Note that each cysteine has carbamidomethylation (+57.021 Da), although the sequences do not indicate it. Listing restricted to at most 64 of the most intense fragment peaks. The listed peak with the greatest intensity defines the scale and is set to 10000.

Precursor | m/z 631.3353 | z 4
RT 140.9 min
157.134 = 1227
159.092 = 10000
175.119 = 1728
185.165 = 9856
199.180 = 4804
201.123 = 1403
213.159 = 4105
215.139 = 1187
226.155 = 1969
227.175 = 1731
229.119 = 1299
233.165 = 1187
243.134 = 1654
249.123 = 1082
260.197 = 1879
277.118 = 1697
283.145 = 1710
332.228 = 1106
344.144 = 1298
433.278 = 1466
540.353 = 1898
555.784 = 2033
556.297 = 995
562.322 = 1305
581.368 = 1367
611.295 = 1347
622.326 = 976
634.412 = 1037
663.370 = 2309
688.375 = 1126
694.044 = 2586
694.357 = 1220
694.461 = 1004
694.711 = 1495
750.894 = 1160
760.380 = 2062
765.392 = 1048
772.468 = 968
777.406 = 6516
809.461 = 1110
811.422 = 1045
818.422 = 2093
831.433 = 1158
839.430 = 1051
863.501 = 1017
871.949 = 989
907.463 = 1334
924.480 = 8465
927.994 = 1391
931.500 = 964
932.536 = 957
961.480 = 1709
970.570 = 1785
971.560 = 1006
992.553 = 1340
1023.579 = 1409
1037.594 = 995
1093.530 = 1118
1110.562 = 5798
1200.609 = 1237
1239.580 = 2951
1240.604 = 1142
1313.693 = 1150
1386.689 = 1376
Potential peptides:
* VLDDPKLLELFEWFNTETGKK	99%
Mods: none; Monoisotopic mass: 2521.3104 Da; Backbone bonds with an ion: 12 of 20; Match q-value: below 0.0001; Order not fixed by the main ion series: V1-L2, P5-K6, L7-E9, F11-E12, G19-K21
Peak labels: W immonium 159.092; a2 185.165; LL-CO internal 199.180; LD-CO internal 201.123; b2 213.159; LE-CO internal 215.139; PK internal 226.155; LL internal 227.175; LD internal 229.119; LE internal 243.134; FE-CO internal 249.123; FE internal 277.118; y3 332.228; LDD internal 344.144; y4 433.278; y9^2 555.784; y5 562.322; PKLLE internal 581.368; y10-H2O^2 611.295; y6 663.370; y17^3 694.044; y7-NH3 760.380; y7 777.406; y8-NH3 907.463; y8 924.480; y15^2 927.994; b9 1023.579; y9-NH3 1093.530; y9 1110.562; y11 1386.689

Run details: The sample derives from Aquifex aeolicus. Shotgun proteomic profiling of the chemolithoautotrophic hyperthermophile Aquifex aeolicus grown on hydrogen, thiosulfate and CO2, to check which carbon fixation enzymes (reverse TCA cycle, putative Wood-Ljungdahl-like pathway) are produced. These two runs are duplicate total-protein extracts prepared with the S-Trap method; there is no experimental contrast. Sample conditions: strain: VF5; material: cells; medium: SME mineral medium with H2/CO2 and thiosulfate; time: late exponential phase; extract: soluble fraction. Enzyme used for proteolysis: trypsin. Measured on Q Exactive (HCD).